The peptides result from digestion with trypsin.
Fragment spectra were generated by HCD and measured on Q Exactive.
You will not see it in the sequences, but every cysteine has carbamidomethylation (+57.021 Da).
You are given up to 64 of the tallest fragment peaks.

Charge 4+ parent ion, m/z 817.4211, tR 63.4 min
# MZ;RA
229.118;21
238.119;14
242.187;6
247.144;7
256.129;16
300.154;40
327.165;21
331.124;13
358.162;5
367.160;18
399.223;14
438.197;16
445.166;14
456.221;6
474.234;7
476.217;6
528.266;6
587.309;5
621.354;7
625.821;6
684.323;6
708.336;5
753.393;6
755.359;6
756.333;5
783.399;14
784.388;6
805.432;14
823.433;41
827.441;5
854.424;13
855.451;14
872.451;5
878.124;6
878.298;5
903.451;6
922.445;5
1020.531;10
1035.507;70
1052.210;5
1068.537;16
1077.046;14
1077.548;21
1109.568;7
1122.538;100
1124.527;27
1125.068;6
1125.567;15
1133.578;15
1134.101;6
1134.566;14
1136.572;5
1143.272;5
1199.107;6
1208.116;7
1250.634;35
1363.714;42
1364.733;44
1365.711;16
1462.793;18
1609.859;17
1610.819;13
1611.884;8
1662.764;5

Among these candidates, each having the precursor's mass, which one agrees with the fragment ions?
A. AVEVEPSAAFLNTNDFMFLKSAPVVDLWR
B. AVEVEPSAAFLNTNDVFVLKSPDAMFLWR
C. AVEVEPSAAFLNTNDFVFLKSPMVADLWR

Candidate B.

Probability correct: 99%
What each peak is: y4 621.354 | y6 +AM 823.433 | y8 +PD 1035.507 | y9 +S 1122.538 | y10 +K 1250.634 | y10++ 625.821 | y11 +L 1363.714 | y12 +V 1462.793 | y13 +F 1609.859 | y13++ 805.432 | y18++ 1077.046 | y19++ +L 1133.578 | b3 +AVE 300.154 | b4 +V 399.223 | b5 +E 528.266 | b8 +PSA 783.399 | b9 +A 854.424 | y18-NH3++ 1068.537 | y19-NH3++ 1125.068 | VE internal 229.118 | PSA-H2O internal 238.119 | LK internal 242.187 | VF internal 247.144 | PSA internal 256.129 | PSAA internal 327.165 | TND internal 331.124 | EVE internal 358.162 | NTND internal 445.166 | PSAAF internal 474.234 | NDVF internal 476.217 | y18++ 13C 1077.548 | y19-NH3++ 13C 1125.567